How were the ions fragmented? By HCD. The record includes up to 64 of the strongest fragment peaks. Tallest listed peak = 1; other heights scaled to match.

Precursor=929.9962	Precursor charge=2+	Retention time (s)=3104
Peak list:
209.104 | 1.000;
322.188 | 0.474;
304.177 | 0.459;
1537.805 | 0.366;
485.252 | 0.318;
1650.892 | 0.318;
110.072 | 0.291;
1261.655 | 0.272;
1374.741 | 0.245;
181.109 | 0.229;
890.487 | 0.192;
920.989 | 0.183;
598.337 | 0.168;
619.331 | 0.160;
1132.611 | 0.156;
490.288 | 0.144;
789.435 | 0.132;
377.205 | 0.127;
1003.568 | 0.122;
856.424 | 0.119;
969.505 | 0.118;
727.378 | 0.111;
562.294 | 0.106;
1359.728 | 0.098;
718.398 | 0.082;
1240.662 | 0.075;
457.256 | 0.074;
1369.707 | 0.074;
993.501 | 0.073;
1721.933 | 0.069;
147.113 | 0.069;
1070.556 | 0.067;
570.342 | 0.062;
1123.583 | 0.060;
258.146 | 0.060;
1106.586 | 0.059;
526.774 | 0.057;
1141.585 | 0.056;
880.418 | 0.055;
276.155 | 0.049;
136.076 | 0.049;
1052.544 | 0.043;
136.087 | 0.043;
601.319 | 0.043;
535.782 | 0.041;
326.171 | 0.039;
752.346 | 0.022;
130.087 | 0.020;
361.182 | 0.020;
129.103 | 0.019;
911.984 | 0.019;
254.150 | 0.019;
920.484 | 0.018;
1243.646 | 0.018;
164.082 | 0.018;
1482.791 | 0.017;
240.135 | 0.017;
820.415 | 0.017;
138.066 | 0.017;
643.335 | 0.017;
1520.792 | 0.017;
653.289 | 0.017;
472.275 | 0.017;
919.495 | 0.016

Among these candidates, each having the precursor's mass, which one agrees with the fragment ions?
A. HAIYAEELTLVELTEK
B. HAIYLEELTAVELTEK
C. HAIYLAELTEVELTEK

HAIYLEELTAVELTEK, option B.

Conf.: confident, 99%
Fragment matches:
b2: 209.10
b3: 322.19
b3-H2O: 304.18
y13: 1537.81
b4: 485.25
y14: 1650.89
immonium H: 110.07
y11: 1261.66
y12: 1374.74
a2: 181.11
y8: 890.49
prec-H2O(2+): 920.99
b5: 598.34
y5: 619.33
y10: 1132.61
y4: 490.29
y7: 789.44
y3: 377.21
y9: 1003.57
b7: 856.42
b8: 969.51
b6: 727.38
b10-H2O(2+): 562.29
y6: 718.40
b11: 1240.66
a4: 457.26
b12: 1369.71
y15: 1721.93
y1: 147.11
b9: 1070.56
a5: 570.34
b10-H2O: 1123.58
y2-H2O: 258.15
b9-H2O(2+): 526.77
b10: 1141.59
y2: 276.16
immonium Y: 136.08
b9-H2O: 1052.54
y5-H2O: 601.32
b9(2+): 535.78
y1-NH3: 130.09
y1-H2O: 129.10
y11-H2O: 1243.65
b13: 1482.79
y13-NH3: 1520.79
y4-H2O: 472.28